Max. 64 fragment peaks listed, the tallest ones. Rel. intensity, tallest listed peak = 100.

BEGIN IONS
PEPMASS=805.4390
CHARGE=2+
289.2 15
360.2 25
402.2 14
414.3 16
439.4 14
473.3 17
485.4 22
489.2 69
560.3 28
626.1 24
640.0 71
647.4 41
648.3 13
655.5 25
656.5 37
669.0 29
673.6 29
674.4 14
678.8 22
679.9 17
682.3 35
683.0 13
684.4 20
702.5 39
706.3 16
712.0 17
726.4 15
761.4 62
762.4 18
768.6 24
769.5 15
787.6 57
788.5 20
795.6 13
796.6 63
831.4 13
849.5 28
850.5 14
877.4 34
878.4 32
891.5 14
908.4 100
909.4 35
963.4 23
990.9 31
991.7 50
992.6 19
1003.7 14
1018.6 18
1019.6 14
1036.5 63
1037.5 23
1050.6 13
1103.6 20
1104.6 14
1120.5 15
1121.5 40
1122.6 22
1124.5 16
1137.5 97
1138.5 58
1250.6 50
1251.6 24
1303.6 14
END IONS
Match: VFILTQFNSASLNR 0.99
Monoisotopic mass: 1608.8624 Da; Matched intensity: 60%; Bonds covered: 11 of 13; Measured neutral mass: 1608.863 Da; Order not fixed by the main ion series: V1-F2, N13-R14
Assignments:
y2: 289.2
y3: 402.2
y4: 489.2
y5: 560.3
y6: 647.4
y7: 761.4
y8: 908.4
y9: 1036.5
y10: 1137.5
y11: 1250.6
y12 2+: 682.3
b3: 360.2
b4: 473.3
b6: 702.5
b7: 849.5
b8: 963.4
b9: 1050.6
b10: 1121.5
y10-NH3: 1120.5
b6-H2O: 684.4
b7-H2O: 831.4
b10-H2O: 1103.6
b12-H2O: 1303.6
precursor-H2O 2+: 796.6
y6 iso1: 648.3
y7 iso1: 762.4
b7 iso1: 850.5
y8 iso1: 909.4
y9 iso1: 1037.5
b10-H2O iso1: 1104.6
b10 iso1: 1122.6
y10 iso1: 1138.5
y11 iso1: 1251.6

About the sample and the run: Species: Ceratopteris richardii. The digest was prepared with trypsin. Acquired on Orbitrap Fusion. Expect fragment mass errors of up to 0.5 m/z.